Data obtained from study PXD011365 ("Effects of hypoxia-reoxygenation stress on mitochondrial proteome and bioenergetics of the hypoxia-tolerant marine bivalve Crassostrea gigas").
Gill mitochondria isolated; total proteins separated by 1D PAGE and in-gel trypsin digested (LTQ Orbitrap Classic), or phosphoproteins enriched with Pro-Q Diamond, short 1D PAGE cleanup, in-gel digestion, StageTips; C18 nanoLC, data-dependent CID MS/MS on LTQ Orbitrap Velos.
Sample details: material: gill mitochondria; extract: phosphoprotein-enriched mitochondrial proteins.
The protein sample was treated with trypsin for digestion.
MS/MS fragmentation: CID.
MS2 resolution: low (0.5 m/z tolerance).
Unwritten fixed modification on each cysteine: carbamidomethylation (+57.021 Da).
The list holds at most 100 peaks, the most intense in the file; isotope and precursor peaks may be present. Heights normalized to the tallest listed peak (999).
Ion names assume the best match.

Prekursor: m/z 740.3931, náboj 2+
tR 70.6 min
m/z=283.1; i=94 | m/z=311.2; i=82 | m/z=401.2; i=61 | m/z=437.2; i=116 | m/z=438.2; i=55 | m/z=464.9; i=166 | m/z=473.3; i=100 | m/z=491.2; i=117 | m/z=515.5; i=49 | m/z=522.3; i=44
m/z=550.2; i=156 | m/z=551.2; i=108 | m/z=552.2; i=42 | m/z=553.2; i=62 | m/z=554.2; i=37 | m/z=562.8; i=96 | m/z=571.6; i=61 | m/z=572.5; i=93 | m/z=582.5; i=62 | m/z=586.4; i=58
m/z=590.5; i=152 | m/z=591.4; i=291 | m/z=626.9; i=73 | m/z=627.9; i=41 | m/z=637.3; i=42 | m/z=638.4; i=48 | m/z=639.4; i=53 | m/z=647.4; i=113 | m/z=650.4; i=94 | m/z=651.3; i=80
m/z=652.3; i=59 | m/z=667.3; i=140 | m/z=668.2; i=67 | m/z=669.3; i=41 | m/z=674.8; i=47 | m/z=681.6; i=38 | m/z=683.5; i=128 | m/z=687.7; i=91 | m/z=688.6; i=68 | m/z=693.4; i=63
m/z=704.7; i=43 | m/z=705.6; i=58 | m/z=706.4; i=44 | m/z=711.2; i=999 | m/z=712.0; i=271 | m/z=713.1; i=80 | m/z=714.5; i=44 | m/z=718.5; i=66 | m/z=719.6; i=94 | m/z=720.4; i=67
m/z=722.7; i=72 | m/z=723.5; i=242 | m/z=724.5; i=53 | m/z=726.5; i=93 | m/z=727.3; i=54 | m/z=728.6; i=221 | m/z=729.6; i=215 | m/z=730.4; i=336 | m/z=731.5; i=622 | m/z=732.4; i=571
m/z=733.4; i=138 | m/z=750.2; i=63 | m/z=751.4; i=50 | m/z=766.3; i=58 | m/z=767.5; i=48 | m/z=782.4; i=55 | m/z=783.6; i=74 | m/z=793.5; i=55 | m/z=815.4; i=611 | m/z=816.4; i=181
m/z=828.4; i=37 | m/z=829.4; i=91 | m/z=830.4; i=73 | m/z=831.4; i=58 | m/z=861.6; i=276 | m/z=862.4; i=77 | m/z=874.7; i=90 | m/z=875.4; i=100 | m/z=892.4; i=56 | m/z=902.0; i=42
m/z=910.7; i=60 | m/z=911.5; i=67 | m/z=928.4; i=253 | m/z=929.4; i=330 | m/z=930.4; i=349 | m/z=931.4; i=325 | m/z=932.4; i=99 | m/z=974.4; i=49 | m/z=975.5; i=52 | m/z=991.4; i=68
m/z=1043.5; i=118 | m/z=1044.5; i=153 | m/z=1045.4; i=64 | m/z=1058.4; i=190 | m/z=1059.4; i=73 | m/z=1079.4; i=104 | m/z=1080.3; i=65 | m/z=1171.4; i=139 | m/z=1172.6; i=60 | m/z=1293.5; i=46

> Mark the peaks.
491.2 y4, 730.4 y7 +PAA, 829.4 y8 +V, 930.4 y9 +T, 1043.5 y10 +L, 437.2 b4, 550.2 b5 +L, 750.2 b7 +TV, 731.5 p-H2O++

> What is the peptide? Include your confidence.
DLAHLTVPAAEQSK
ID confidence: 99%

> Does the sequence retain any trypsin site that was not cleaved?
Count: 0.

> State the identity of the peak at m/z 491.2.
At m/z 491.2 the ion is y4, which denotes the last 4 residues (EQSK), charge 1+.